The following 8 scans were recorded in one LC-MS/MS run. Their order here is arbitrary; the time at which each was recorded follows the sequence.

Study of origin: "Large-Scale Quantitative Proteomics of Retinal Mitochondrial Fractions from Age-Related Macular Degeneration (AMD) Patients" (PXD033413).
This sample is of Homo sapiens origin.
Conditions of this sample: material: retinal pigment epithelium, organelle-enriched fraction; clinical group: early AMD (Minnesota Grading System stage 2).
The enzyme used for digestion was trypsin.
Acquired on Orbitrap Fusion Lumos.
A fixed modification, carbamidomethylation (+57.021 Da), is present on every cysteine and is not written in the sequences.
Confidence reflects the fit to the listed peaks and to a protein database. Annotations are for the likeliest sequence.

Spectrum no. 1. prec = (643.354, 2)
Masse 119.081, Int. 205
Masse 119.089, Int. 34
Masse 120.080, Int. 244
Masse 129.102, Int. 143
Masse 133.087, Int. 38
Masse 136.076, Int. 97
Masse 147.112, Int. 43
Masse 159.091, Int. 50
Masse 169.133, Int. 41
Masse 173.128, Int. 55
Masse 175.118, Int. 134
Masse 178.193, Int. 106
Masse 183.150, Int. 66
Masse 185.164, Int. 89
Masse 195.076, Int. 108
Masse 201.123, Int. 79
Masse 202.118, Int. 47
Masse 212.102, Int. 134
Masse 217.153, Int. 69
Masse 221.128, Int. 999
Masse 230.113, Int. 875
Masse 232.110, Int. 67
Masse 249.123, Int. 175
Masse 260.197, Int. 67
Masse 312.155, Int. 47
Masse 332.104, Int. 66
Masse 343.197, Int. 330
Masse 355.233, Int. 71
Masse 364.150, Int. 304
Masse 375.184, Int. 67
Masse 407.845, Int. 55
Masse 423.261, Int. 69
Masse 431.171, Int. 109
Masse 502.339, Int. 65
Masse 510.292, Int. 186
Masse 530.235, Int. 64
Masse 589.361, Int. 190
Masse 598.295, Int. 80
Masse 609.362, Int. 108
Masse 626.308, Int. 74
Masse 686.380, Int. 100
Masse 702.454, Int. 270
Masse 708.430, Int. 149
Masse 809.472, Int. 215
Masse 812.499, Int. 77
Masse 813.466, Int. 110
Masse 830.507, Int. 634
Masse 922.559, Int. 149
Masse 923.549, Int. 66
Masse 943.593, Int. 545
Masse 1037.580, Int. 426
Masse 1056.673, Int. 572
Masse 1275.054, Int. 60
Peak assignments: 120.08 (F immonium), 129.10 (y1-H2O), 136.08 (Y immonium), 147.11 (y1), 221.13 (a2), 249.12 (b2), 260.20 (y2), 364.15 (b3), 423.26 (y3), 510.29 (y4), 609.36 (y5), 708.43 (y6), 809.47 (y7), 922.56 (y8), 1037.58 (y9)
Peptide: TFDLTVVSYLK - almost certain
Elution time: 120.9 minutes

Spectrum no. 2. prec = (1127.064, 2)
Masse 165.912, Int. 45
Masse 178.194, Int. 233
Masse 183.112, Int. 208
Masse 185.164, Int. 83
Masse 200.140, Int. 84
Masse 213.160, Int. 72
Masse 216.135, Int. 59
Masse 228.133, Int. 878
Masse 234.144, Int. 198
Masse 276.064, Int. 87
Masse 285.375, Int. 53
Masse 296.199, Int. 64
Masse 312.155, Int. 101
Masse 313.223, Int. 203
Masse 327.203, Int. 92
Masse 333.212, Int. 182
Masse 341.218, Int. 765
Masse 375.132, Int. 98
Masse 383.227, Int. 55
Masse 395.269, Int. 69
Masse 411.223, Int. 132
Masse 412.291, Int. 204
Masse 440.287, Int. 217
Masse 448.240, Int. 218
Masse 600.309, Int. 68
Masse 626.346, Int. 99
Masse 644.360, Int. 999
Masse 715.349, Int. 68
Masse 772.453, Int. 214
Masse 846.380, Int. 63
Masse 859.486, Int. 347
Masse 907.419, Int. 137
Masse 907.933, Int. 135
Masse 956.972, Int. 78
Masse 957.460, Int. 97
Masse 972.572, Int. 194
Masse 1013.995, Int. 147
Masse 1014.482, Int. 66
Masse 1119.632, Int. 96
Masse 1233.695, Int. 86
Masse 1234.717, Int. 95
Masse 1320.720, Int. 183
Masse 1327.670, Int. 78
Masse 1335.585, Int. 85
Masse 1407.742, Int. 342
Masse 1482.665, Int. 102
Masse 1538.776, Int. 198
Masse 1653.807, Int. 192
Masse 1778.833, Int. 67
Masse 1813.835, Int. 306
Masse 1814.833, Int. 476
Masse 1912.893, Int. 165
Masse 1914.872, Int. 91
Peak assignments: 185.16 (int. VL-CO), 200.14 (a3), 213.16 (int. VL), 216.14 (y2-H2O), 228.13 (b3), 234.14 (y2), 276.06 (int. CD), 312.16 (int. PVD), 313.22 (a4), 333.21 (y3), 341.22 (b4), 375.13 (int. VCD), 411.22 (int. PVDV), 412.29 (a5), 440.29 (b5), 448.24 (y4), 600.31 (b6), 626.35 (y6-H2O), 644.36 (y6), 715.35 (b7), 772.45 (y7), 846.38 (b8), 859.49 (y8), 907.42 (y16++), 956.97 (y17++), 972.57 (y9), 1119.63 (y10), 1233.70 (y11), 1320.72 (y12), 1407.74 (y13), 1538.78 (y14), 1653.81 (y15), 1813.84 (y16), 1814.83 (y16 13C), 1912.89 (y17)
Peptide: GAVLVCDMSSNFLSKPVDVSK - almost certain
Elution time: 95.9 minutes

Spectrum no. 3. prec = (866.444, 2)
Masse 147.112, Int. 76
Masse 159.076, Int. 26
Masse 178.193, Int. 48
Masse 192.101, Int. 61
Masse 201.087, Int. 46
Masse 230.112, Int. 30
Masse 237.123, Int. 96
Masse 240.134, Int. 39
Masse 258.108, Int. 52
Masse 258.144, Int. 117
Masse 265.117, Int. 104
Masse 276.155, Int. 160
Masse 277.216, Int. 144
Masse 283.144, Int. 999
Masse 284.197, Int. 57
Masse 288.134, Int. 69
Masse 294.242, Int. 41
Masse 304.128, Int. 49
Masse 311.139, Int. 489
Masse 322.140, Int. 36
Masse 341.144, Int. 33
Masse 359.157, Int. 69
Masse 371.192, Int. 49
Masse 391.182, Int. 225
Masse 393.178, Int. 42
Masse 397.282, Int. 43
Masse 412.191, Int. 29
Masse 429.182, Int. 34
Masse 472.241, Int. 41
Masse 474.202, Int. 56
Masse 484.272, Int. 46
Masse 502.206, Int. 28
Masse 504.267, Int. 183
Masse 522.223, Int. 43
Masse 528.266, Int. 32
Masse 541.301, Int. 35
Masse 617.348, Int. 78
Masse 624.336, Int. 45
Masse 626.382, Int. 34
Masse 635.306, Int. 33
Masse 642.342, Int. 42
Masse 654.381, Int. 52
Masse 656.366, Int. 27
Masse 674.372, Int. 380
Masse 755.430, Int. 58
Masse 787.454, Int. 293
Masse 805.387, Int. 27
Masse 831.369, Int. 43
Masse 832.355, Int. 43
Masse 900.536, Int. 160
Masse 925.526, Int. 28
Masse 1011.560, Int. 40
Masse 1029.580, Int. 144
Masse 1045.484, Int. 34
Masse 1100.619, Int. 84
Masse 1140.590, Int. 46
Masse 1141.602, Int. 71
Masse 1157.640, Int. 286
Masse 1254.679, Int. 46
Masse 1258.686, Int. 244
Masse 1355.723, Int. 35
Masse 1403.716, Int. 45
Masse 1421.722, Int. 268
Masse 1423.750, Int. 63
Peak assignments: 147.11 (y1), 159.08 (int. TG), 201.09 (int. AE), 230.11 (int. TGA), 237.12 (int. YT-CO), 258.11 (int. GAE), 258.14 (y2-H2O), 265.12 (int. YT), 276.16 (y2), 283.14 (a2), 284.20 (int. ILG), 304.13 (int. YTG-H2O), 311.14 (b2), 322.14 (int. YTG), 359.16 (int. TGAE), 371.19 (int. GAEI), 391.18 (y3), 393.18 (int. YTGA), 397.28 (int. ILGL), 474.20 (b3), 504.27 (y4), 617.35 (y5), 656.37 (y6-H2O), 674.37 (y6), 787.45 (y7), 832.36 (b7), 900.54 (y8), 1029.58 (y9), 1100.62 (y10), 1157.64 (y11), 1258.69 (y12)
Peptide: YFYTGAEILGLIDEK - almost certain
Elution time: 139.6 minutes

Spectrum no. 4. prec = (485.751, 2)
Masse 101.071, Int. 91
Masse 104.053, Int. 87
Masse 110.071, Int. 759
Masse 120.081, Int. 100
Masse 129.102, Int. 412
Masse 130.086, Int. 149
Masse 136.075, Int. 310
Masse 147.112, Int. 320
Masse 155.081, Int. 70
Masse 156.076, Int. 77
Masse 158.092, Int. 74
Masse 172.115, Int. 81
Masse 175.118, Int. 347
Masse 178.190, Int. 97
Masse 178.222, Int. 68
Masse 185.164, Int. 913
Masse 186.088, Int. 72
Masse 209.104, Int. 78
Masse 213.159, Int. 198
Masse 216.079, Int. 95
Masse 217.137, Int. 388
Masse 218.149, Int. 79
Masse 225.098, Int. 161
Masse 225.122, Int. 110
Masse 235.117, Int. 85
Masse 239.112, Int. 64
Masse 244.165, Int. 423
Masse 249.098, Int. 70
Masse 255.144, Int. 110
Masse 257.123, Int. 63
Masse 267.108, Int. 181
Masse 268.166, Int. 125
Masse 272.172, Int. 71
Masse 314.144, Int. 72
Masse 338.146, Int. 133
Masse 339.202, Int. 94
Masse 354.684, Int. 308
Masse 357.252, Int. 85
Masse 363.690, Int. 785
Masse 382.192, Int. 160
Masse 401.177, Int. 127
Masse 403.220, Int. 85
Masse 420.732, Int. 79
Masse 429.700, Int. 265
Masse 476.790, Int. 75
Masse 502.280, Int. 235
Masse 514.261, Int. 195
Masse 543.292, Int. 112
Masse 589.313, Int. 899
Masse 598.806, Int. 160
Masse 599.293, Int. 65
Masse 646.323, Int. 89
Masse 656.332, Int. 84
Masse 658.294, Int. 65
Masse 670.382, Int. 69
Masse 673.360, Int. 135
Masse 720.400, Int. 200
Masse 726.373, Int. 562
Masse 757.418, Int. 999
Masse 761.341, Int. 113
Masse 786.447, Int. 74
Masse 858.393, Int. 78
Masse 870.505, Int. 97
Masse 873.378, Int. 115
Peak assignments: 104.05 (M immonium), 110.07 (H immonium), 158.09 (y1-NH3), 175.12 (y1), 217.14 (a2), 235.12 (b4++), 255.14 (y2-NH3), 272.17 (y2), 354.68 (y6-H2O++), 363.69 (y6++), 382.19 (b3), 502.28 (y4), 589.31 (y5), 726.37 (y6)
Peptide: MIHSVMPR - almost certain
Elution time: 29.4 minutes

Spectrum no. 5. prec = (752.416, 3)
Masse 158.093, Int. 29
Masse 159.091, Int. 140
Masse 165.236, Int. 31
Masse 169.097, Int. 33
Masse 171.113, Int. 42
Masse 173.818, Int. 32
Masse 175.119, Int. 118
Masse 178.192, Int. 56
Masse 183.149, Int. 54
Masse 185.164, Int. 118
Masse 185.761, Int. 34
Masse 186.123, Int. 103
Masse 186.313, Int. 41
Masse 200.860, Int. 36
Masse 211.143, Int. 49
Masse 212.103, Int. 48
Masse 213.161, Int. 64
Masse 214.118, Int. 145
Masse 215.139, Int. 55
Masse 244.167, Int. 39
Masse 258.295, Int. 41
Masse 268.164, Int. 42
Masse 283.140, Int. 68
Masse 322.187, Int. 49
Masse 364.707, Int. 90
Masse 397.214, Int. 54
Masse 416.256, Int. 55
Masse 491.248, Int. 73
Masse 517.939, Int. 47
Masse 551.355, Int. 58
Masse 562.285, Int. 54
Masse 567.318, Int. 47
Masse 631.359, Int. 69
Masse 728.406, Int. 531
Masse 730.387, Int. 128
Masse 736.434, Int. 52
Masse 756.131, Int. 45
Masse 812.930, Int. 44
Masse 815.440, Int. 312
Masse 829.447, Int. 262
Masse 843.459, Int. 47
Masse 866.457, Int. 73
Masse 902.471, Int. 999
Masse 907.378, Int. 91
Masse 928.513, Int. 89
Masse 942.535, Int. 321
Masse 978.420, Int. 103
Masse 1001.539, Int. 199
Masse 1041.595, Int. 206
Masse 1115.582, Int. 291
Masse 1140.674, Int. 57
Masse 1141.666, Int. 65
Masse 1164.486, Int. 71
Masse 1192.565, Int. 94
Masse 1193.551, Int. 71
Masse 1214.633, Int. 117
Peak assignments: 158.09 (y1-NH3), 171.11 (int. LG), 175.12 (y1), 183.15 (int. PL-CO), 185.16 (a2), 186.12 (int. VN-CO), 211.14 (int. PL), 212.10 (int. PN), 213.16 (b2), 214.12 (int. VN), 268.16 (int. LGP), 364.71 (y7++), 416.26 (y4), 491.25 (int. DYLV), 551.36 (b6), 631.36 (y6), 728.41 (y7), 815.44 (y8), 829.45 (b8), 902.47 (y9), 942.54 (b9), 1001.54 (y10), 1041.60 (b10), 1115.58 (y11), 1140.67 (b11), 1214.63 (y12)
Peptide: VLGPLADYLVVNVSSPNTAGLR - almost certain
Elution time: 139.1 minutes

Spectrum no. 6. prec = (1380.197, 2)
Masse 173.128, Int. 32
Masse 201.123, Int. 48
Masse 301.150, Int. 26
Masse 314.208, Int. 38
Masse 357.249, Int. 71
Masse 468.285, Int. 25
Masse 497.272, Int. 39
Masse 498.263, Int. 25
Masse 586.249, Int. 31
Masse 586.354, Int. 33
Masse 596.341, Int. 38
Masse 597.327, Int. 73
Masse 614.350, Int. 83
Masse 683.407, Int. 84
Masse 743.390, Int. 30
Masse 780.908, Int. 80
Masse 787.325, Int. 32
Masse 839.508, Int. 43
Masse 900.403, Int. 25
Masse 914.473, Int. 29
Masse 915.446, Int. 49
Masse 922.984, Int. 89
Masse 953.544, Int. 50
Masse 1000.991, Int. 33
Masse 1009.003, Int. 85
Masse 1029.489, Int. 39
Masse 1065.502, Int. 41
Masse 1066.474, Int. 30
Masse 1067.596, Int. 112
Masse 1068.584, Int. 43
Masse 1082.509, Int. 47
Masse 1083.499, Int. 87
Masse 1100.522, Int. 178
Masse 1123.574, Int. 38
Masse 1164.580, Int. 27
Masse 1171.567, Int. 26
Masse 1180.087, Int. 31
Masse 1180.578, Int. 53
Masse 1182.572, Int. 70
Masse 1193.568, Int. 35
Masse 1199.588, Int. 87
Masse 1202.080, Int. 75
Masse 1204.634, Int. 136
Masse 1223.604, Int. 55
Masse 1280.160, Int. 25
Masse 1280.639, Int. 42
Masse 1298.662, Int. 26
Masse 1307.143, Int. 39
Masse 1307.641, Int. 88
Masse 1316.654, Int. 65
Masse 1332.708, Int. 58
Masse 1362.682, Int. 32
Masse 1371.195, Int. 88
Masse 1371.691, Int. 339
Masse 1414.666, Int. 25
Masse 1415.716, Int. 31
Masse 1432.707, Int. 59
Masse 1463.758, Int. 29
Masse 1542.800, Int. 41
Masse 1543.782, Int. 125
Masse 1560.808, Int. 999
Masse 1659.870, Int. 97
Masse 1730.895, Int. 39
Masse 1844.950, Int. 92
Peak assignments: 173.13 (a2), 201.12 (b2), 301.15 (int. SNV), 314.21 (b3), 357.25 (y3), 468.29 (y4-NH3), 497.27 (b5-H2O), 498.26 (b5-NH3), 586.35 (y5), 596.34 (b6-H2O), 597.33 (b6-NH3), 614.35 (b6), 683.41 (y6), 743.39 (b7), 780.91 (y13++), 839.51 (y7), 914.47 (y16-NH3++), 915.45 (b9), 922.98 (y16++), 953.54 (y8), 1009.00 (y18++), 1029.49 (b10), 1067.60 (y9), 1082.51 (b11-H2O), 1083.50 (b11-NH3), 1100.52 (b11), 1171.57 (y21-NH3++), 1180.09 (y21++), 1182.57 (b12-NH3), 1193.57 (b22-NH3++), 1199.59 (b12), 1202.08 (b22++), 1204.63 (y10), 1223.60 (y22++), 1280.16 (y23++), 1307.14 (b24++), 1307.64 (b24++ 13C), 1332.71 (y11), 1371.20 (prec-H2O++), 1371.69 (prec-NH3++), 1463.76 (y12), 1542.80 (y13-H2O), 1543.78 (y13-NH3), 1560.81 (y13), 1659.87 (y14), 1730.90 (y15), 1844.95 (y16)
Peptide: SLLSNVEGDNAVPMQHNNRPTQPLK - almost certain
Elution time: 59.1 minutes

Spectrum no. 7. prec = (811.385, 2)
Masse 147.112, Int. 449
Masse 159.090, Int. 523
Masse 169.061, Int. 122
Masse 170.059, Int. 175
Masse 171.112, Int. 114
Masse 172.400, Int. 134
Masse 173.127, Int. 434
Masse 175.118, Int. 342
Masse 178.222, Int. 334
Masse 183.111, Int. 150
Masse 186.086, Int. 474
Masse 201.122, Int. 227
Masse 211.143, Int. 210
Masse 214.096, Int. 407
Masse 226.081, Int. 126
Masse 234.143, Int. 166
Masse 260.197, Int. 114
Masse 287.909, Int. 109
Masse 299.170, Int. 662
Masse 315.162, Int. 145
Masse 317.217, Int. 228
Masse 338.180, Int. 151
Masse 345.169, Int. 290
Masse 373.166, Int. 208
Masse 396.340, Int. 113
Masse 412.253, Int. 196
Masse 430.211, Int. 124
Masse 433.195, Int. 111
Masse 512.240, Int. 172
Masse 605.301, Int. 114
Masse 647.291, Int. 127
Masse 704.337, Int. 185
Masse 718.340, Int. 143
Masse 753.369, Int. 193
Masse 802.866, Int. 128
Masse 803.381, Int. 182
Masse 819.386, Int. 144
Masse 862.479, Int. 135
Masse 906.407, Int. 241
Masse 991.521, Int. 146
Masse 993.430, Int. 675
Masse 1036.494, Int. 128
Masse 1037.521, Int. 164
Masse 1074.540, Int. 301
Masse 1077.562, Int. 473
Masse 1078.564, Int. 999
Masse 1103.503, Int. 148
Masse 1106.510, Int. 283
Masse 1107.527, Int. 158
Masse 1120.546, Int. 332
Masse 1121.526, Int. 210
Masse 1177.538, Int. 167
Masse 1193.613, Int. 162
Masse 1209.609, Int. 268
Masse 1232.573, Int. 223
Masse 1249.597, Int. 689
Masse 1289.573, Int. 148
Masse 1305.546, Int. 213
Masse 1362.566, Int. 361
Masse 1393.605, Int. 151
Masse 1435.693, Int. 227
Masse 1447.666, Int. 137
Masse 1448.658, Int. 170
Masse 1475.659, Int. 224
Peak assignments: 147.11 (y1), 159.09 (W immonium), 260.20 (y2), 317.22 (y3), 345.17 (a2), 373.17 (b2), 718.34 (y11++), 802.87 (prec-NH3++), 862.48 (y7), 991.52 (y8), 1120.55 (y9), 1232.57 (y10-NH3), 1249.60 (y10), 1305.55 (b9), 1362.57 (b10), 1435.69 (y11), 1447.67 (a11), 1448.66 (a11 13C), 1475.66 (b11)
Peptide: WWEEERYPEGIK - almost certain
Elution time: 59.7 minutes

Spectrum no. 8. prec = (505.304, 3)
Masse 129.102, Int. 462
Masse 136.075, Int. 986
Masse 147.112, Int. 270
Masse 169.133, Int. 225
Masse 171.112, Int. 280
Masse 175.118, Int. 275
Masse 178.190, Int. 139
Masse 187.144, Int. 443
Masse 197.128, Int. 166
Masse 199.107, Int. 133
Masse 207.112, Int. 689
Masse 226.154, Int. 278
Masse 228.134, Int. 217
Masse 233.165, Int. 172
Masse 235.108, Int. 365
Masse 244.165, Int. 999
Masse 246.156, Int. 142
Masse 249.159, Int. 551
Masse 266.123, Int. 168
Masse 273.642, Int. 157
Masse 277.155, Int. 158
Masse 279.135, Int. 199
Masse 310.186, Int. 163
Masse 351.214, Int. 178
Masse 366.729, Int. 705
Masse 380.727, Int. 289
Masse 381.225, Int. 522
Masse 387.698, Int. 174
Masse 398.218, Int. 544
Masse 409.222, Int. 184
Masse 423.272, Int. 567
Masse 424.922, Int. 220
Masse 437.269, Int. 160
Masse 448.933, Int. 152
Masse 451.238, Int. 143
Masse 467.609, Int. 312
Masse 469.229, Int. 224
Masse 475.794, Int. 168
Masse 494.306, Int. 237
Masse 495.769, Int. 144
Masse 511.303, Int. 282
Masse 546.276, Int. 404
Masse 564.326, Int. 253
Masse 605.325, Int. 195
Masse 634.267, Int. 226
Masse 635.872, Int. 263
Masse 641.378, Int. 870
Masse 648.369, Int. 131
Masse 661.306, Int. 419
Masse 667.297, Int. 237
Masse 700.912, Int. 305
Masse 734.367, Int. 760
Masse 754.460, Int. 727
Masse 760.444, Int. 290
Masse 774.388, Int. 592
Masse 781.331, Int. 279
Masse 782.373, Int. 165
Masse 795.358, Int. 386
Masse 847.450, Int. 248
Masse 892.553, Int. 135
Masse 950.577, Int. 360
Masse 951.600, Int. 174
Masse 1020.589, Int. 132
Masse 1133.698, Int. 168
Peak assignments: 129.10 (y1-H2O), 147.11 (y1), 171.11 (b2), 226.15 (y2-H2O), 244.17 (y2), 266.12 (int. GAH), 380.73 (b8++), 381.23 (y3), 398.22 (int. FLH), 424.92 (y11+++), 437.27 (b9++), 467.61 (y13+++), 475.79 (y8++), 494.31 (y4), 511.30 (int. IFLH), 564.33 (b6), 635.87 (b12++), 641.38 (y5), 700.91 (y13++), 754.46 (y6), 760.44 (b8), 950.58 (y8), 1020.59 (b10), 1133.70 (b11)
Peptide: IGAHGKPVIFLHPK - almost certain
Another precursor seems to contribute: AYLDHFSR, 2+, precursor 504.75. Ions: 175.12 (y1), 235.11 (b2), 409.22 (y3), 546.28 (y4), 661.31 (y5), 774.39 (y6)
Elution time: 33.3 minutes